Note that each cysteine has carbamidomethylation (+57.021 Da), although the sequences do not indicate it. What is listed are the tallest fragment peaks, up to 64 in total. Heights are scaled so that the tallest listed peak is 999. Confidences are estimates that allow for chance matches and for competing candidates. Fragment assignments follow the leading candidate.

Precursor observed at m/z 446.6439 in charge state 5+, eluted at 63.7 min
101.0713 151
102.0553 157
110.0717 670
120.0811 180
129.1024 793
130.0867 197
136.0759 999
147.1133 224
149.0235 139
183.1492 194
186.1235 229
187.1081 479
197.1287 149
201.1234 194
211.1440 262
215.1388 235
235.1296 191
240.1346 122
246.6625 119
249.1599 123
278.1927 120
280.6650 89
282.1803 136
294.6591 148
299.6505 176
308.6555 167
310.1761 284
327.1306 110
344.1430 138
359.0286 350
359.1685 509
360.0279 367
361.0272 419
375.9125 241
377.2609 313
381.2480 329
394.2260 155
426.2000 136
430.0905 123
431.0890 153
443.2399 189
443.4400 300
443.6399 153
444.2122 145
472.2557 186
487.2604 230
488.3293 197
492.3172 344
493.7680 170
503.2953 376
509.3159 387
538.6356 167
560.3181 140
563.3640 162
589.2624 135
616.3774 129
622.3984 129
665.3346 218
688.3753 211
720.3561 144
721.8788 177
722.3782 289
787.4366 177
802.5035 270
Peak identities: {"y1": 147.11, "y2": 310.18, "y4": 560.32, "y4++": 280.67, "y5": 688.38, "y6": 787.44, "y6++": 394.23, "y13+++": 538.64, "b3": 359.17, "b4": 487.26, "b5++": 308.66, "b8++": 493.77, "b11++": 665.33, "b12++": 721.88, "y1-H2O": 129.10, "y1-NH3": 130.09, "b4-H2O++": 235.13, "b5-H2O++": 299.65, "precursor-NH3^5": 443.24, "LDD internal": 344.14, "imm(Q)": 101.07, "imm(E)": 102.06, "imm(H)": 110.07, "imm(Y)": 136.08, "precursor-NH3^5 isotope": 443.44, "precursor-NH3^5 2nd isotope": 443.64, "b12++ isotope": 722.38}
Sequences that fit:
1. RSDKELEKLDDIVQHIYK 0.99
Formula: C98H161N27O32
From protein: Sperm-associated antigen 5 (SPAG5, Q96R06)
Order not fixed by the main ion series: R1-D3, L6-K8, L9-D11, H15-I16

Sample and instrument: This sample is of Homo sapiens origin. Recorded for this sample: extract: whole proteome; method: triplex SILAC (light/medium/heavy), basic reversed-phase fractionation, Q Exactive; silac mix: light DMSO, medium lenalidomide 1 uM, heavy lenalidomide 10 uM; fraction: 09. The digesting enzyme was trypsin. The data were collected using HCD fragmentation.